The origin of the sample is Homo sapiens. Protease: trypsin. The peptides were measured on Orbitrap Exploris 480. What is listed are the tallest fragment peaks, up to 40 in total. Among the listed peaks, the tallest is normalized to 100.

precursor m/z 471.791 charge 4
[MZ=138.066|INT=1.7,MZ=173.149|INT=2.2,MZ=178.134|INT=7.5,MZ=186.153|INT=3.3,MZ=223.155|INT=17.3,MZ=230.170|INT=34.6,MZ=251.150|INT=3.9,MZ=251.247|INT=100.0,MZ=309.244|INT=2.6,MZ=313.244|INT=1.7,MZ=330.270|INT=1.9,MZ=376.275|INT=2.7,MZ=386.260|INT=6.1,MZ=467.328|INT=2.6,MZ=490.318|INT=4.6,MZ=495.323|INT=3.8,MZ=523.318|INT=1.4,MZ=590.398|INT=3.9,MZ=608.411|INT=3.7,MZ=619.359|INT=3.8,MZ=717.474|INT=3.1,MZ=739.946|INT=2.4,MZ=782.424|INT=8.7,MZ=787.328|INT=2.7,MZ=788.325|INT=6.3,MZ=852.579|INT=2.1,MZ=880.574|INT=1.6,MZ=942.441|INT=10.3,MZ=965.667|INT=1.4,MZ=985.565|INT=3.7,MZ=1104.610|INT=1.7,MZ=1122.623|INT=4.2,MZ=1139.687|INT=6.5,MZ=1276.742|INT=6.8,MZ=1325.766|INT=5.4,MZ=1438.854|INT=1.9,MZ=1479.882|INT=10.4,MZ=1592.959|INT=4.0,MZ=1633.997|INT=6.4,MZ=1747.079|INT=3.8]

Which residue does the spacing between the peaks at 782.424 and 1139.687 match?
The distance between the peaks is 357.263, which fits the residue mass of lysine (K) with a TMT 6/10/11-plex tag, 357.258.

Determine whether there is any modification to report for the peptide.
Yes: a TMT 6/10/11-plex tag on K3, a TMT 6/10/11-plex tag on K5 and a TMT 6/10/11-plex tag on K9.

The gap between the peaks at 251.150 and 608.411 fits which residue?
Between the peaks lies a gap of 357.261, matching lysine (K) with a TMT 6/10/11-plex tag, for which the residue mass is 357.258.

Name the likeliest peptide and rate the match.
- HIK[TMT6plex]HK[TMT6plex]YENK[TMT6plex] | high, 99%

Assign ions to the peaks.
230.170 → intact tag
223.155 → a2
782.424 → y4
1276.742 → y6
1139.687 → y5
1633.997 → y7
490.318 → y2
251.150 → b2
590.398 → b3-H2O
619.359 → y3
1747.079 → y8
608.411 → b3
376.275 → y1
852.579 → int(K[TMT6plex]HK[TMT6plex])
965.667 → int(IK[TMT6plex]HK[TMT6plex])